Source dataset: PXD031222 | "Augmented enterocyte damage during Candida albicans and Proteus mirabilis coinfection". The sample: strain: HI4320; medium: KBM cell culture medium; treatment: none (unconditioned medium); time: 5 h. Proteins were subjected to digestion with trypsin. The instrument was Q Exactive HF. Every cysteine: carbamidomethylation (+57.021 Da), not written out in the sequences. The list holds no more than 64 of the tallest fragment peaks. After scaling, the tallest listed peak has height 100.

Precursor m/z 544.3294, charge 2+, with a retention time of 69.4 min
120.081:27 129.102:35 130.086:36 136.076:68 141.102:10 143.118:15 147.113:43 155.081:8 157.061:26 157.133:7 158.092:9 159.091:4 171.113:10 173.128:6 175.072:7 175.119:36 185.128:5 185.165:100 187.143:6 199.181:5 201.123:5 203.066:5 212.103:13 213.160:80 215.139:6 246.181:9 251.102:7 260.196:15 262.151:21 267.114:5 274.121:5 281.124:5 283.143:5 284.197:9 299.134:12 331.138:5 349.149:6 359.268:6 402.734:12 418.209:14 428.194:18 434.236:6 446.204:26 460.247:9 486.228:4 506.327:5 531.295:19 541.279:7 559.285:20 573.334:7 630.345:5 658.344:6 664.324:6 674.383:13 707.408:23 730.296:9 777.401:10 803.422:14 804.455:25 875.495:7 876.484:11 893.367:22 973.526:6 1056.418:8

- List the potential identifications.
  VLAPGGSFIVK (high)

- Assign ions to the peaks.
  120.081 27 imm. F
129.102 35 y1-H2O
130.086 36 y1-NH3
136.076 68 n/a
141.102 10 n/a
143.118 15 n/a
147.113 43 y1
155.081 8 n/a
157.061 26 n/a
157.133 7 n/a
158.092 9 n/a
159.091 4 n/a
171.113 10 n/a
173.128 6 n/a
175.072 7 n/a
175.119 36 n/a
185.128 5 n/a
185.165 100 a2
187.143 6 n/a
199.181 5 n/a
201.123 5 n/a
203.066 5 n/a
212.103 13 internal-PGG
213.160 80 b2
215.139 6 n/a
246.181 9 y2
251.102 7 n/a
260.196 15 n/a
262.151 21 n/a
267.114 5 n/a
274.121 5 n/a
281.124 5 n/a
283.143 5 n/a
284.197 9 b3
299.134 12 internal-PGGS
331.138 5 n/a
349.149 6 internal-GGSF
359.268 6 y3
402.734 12 y8++
418.209 14 n/a
428.194 18 n/a
434.236 6 n/a
446.204 26 internal-PGGSF
460.247 9 n/a
486.228 4 n/a
506.327 5 n/a
531.295 19 n/a
541.279 7 n/a
559.285 20 internal-PGGSFI
573.334 7 n/a
630.345 5 n/a
658.344 6 n/a
664.324 6 n/a
674.383 13 n/a
707.408 23 y7
730.296 9 n/a
777.401 10 n/a
803.422 14 n/a
804.455 25 y8
875.495 7 y9
876.484 11 n/a
893.367 22 n/a
973.526 6 n/a
1056.418 8 n/a